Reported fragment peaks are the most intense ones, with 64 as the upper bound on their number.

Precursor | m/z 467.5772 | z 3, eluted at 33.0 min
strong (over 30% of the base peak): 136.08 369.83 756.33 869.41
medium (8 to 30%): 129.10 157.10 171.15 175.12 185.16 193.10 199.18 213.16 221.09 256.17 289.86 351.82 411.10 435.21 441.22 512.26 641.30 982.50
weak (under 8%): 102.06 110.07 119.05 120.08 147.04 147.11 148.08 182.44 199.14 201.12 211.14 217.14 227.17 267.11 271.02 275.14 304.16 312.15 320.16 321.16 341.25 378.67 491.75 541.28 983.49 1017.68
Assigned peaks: 175.12: y1+, 304.16: y2+, 441.22: y3+, 512.26: y4+, 641.30: y5+, 321.16: y5++, 756.33: y6+, 378.67: y6++, 869.41: y7+, 435.21: y7++, 982.50: y8+, 491.75: y8++, 221.09: b2+, 320.16: b3+, 312.15: y5-H2O++, 193.10: a2+, 129.10: GV-CO internal, 157.10: GV internal, 171.15: VV-CO internal, 185.16: VI-CO internal, 199.14: VV internal, 199.18: IL-CO internal, 213.16: VI internal, 227.17: IL internal, 256.17: GVV internal, 102.06: Imm-E, 110.07: Imm-H, 136.08: Imm-Y
Call: YGVVILDEAHER
Certainty: 0.99
Mods: none | Molecular formula: C62H97N17O20 | Calculated mass: 1399.7096 Da | Matched intensity: 77% | Precursor neutral mass: 1399.710 Da | Residues the ladder does not order: Y1-G2

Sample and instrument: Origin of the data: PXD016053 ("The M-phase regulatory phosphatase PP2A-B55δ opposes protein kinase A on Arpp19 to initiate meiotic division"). This one is from Xenopus laevis. Digested with trypsin. Instrument for these spectra: Q Exactive Plus.